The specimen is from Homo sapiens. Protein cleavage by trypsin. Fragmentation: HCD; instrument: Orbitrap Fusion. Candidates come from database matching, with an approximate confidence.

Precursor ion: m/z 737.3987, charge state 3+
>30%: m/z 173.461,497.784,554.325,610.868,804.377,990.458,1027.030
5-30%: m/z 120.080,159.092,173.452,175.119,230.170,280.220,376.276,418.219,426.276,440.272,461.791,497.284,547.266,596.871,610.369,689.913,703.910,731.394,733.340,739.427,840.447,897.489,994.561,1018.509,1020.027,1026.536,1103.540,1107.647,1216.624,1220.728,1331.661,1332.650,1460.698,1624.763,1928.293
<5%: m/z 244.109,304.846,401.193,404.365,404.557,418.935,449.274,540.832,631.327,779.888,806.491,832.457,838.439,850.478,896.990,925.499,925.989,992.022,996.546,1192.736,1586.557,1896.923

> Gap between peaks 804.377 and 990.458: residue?
The distance between the peaks is 186.081, which fits the residue mass of tryptophan (W), 186.079.

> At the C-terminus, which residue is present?
R (arginine).

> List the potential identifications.
(+229.16)-K(+229.16)YEDLLWAWEGWR (0.99)

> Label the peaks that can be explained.
159.09 (immonium W) | 175.12 (y1) | 230.17 (whole tag) | 244.11 (internal GW) | 401.19 (y3-NH3) | 418.22 (y3) | 440.27 (b3++) | 497.78 (b4++) | 547.27 (y4) | 554.33 (b5++) | 610.87 (b6++) | 703.91 (b7++) | 731.39 (p-H2O+++) | 733.34 (y5) | 739.43 (b8++) | 804.38 (y6) | 832.46 (b9++) | 896.99 (b10++) | 897.49 (b10++ isotope) | 925.50 (b11++) | 990.46 (y7) | 994.56 (b4) | 1103.54 (y8) | 1107.65 (b5) | 1192.74 (a6) | 1216.62 (y9) | 1220.73 (b6) | 1331.66 (y10) | 1460.70 (y11)

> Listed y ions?
y1, y3, y4, y5, y6, y7, y8, y9, y10 and y11.